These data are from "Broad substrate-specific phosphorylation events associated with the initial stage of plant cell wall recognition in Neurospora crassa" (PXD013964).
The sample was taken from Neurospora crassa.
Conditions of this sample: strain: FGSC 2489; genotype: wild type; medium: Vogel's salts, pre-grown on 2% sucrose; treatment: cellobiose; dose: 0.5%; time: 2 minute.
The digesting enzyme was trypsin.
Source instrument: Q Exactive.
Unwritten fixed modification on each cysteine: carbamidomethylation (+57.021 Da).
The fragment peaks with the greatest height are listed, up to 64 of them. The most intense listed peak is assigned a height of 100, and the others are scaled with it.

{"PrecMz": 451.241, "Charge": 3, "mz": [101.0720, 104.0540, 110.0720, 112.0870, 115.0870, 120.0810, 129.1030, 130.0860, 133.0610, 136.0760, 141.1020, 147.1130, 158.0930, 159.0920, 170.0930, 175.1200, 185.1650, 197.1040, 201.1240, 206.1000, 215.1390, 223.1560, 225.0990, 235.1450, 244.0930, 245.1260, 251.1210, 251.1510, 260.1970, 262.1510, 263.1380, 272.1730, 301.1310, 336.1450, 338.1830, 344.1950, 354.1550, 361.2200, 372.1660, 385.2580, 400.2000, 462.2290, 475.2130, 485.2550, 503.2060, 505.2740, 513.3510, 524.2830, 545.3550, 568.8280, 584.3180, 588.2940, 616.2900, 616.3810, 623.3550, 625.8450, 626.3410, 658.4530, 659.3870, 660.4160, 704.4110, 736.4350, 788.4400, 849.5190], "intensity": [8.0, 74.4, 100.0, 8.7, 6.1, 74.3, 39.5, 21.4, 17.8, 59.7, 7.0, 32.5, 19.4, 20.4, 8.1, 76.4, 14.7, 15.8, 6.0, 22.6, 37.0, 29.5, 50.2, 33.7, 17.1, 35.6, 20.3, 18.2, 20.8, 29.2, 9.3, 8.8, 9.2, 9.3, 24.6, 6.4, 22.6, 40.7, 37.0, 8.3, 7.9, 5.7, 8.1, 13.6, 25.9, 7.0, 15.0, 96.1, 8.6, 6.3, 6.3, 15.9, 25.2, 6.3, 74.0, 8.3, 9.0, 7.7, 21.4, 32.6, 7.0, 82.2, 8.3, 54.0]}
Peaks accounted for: 175.1200: y1 +R, 262.1510: y2 +S, 361.2200: y3 +V, 524.2830: y4 +Y, 623.3550: y5 +V, 736.4350: y6 +L, 849.5190: y7 +I, 503.2060: b4, 616.2900: b5 +I, 158.0930: y1-NH3, 245.1260: y2-NH3, 344.1950: y3-NH3, 251.1210: a2, 475.2130: a4, 588.2940: a5, 197.1040: internal SH-CO, 223.1560: internal HI-CO, 225.0990: internal SH, 235.1450: internal VY-CO, 251.1510: internal HI, 263.1380: internal VY, 338.1830: internal SHI, 354.1550: internal FSH-H2O, 372.1660: internal FSH, 104.0540: immonium M, 110.0720: immonium H, 112.0870: immonium R-NH3, 120.0810: immonium F, 136.0760: immonium Y
Peptide call: MFSHILVYVSR 0.90
Mods: none | Molecular formula: C63H98N16O15S | Theoretical neutral mass: 1350.7118 Da | Share of listed intensity explained: 71% | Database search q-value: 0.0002 | Measured neutral mass: 1350.701 Da